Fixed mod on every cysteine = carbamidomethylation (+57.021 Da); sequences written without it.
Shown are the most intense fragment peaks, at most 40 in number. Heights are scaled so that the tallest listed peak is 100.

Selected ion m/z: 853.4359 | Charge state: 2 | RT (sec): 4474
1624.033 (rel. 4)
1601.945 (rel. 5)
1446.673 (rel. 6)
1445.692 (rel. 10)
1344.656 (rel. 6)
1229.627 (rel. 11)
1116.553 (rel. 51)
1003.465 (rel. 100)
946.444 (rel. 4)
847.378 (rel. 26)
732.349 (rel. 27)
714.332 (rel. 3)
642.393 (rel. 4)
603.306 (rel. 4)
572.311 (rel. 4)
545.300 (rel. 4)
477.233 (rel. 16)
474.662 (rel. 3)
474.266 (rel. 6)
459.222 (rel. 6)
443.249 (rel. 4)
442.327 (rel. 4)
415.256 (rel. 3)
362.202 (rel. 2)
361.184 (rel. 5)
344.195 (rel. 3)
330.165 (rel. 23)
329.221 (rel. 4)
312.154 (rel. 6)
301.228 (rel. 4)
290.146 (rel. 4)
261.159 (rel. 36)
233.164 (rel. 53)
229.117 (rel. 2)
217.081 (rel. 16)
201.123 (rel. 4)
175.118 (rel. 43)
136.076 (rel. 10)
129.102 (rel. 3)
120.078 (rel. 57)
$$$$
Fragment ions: {"175.12": "y1 +R", "290.15": "y2 +D", "361.18": "y3 +A", "474.27": "y4 +I", "603.31": "y5 +E", "732.35": "y6 +E", "847.38": "y7 +D", "946.44": "y8 +V", "1003.47": "y9 +G", "1116.55": "y10 +L", "1229.63": "y11 +I", "1344.66": "y12 +D", "1445.69": "y13 +T", "261.16": "b2 +FL", "362.20": "b3 +T", "477.23": "b4 +D", "714.33": "y6-H2O", "344.20": "b3-H2O", "459.22": "b4-H2O", "572.31": "b5-H2O", "233.16": "a2", "201.12": "int DI-CO", "217.08": "int TD", "229.12": "int DI", "312.15": "int LTD-H2O", "330.17": "int LTD", "443.25": "int LTDI", "120.08": "imm(F)"}
ID: FLTDILGVDEEIADR
Assignment confidence: secure
Molecular formula: C75H120N18O27
Explained intensity: 91%
From protein: Transcriptional regulator MntR (HMPREF9195_01336, A0AA87NQI3)
Protein positions: 86-100
Observed mass: 1704.857 Da
Residues whose order the peaks leave open: F1-L2

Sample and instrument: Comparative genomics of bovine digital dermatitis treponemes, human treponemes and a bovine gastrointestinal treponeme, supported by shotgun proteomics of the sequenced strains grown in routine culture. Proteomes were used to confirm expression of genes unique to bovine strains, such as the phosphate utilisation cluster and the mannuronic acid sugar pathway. Recorded for this sample: material: cell pellet. Cleaved with trypsin. MS instrument: Q Exactive.